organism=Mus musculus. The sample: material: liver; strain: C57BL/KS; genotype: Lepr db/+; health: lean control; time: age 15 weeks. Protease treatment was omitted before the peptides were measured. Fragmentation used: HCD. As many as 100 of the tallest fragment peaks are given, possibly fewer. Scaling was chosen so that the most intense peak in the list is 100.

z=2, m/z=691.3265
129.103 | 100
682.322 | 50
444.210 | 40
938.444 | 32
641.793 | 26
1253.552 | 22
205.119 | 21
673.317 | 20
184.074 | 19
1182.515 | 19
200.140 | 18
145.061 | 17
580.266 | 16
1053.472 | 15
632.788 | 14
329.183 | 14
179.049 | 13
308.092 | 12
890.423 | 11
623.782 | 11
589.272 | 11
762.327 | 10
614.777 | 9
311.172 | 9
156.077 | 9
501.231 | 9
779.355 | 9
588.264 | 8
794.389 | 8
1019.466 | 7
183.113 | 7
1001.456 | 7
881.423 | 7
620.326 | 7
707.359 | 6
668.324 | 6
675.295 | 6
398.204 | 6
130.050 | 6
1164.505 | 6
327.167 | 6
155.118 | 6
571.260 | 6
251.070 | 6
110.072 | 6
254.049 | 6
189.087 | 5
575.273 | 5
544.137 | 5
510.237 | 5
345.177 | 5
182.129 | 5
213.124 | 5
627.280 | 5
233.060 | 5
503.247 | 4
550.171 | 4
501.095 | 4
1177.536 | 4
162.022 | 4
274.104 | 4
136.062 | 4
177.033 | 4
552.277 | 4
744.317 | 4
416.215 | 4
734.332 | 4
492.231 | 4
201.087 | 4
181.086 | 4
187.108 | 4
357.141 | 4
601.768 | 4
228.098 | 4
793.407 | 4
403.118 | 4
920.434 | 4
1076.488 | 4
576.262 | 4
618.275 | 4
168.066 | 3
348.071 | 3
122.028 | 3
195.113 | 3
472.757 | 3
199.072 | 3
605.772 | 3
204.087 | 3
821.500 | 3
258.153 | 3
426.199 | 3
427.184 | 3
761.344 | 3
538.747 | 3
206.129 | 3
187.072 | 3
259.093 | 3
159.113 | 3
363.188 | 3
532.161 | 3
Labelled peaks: y2+ +SV = 205.119 | y4+ +GT = 363.188 | y5+ +E = 492.231 | y6+ +K = 620.326 | y7+ +S = 707.359 | y8+ +S = 794.389 | y9+ +S = 881.423 | y10+ +G = 938.444 | y11+ +D = 1053.472 | y12+ +E = 1182.515 | y13+ +A = 1253.552 | y13++ = 627.280 | b2+ +KA = 200.140 | b3+ +E = 329.183 | b4+ +D = 444.210 | b5+ +G = 501.231 | b6+ +S = 588.264 | b7+ +S = 675.295 | b8+ +S = 762.327 | b9+ +K = 890.423 | b10+ +E = 1019.466 | b10++ = 510.237 | b11+ +G = 1076.488 | b11++ = 538.747 | b12+ +T = 1177.536 | b12++ = 589.272 | b13++ +S = 632.788 | y2-H2O+ = 187.108 | y4-H2O+ = 345.177 | y10-H2O+ = 920.434 | y12-H2O+ = 1164.505 | y13-H2O++ = 618.275 | b2-H2O+ = 182.129 | b2-NH3+ = 183.113 | b3-H2O+ = 311.172 | b4-H2O+ = 426.199 | b4-NH3+ = 427.184 | b8-H2O+ = 744.317 | b10-H2O+ = 1001.456 | b12-H2O++ = 580.266 | b13-H2O++ = 623.782 | a4+ = 416.215 | a8+ = 734.332 | precursor-H2O++ = 682.322 | GS internal = 145.061 | EG internal = 187.072 | TS internal = 189.087 | AE internal = 201.087
Potential peptides: {"KAEDGSSSKEGTSV": "99%"}
Mods: none
Formula: C54H92N16O26
Calculated mass: 1380.6369 Da
Bonds covered: 13 of 13
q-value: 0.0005
Protein match: Ribosome-binding protein 1 (Rrbp1, Q99PL5)
Location: 1592-1605
Organism: Mus musculus